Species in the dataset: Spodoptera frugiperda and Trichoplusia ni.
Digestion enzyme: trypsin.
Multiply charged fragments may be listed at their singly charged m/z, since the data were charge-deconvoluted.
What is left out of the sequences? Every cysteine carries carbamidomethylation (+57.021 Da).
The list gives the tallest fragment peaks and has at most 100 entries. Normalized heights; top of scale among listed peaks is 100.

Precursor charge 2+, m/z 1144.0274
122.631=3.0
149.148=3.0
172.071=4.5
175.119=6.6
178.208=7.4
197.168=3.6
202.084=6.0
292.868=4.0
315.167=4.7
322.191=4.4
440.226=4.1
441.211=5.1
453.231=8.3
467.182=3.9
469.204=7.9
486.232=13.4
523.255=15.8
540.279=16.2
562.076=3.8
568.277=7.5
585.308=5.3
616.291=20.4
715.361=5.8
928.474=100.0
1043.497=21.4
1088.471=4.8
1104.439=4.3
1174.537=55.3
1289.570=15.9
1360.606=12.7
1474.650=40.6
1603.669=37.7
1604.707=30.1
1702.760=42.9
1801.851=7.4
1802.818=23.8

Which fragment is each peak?
928.474 y7
1174.537 y9
1702.760 y14
1474.650 y12
1603.669 y13
1043.497 y8
616.291 y4
1289.570 y10
486.232 b5
1360.606 y11
453.231 y3
469.204 b5-17
568.277 b6-17
1801.851 y15
175.119 y1
202.084 internal-NS
715.361 y5
585.308 b6
315.167 internal-SNL
172.071 b2
322.191 y2

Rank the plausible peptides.
GNSNLVVENADMN[Deamidated]NVVYMFR [almost certain, 98%]

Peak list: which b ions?
b2, b5 and b6.

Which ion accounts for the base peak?
Identity of m/z 928.474: y7 - the last 7 residues (NVVYMFR), charge 1+.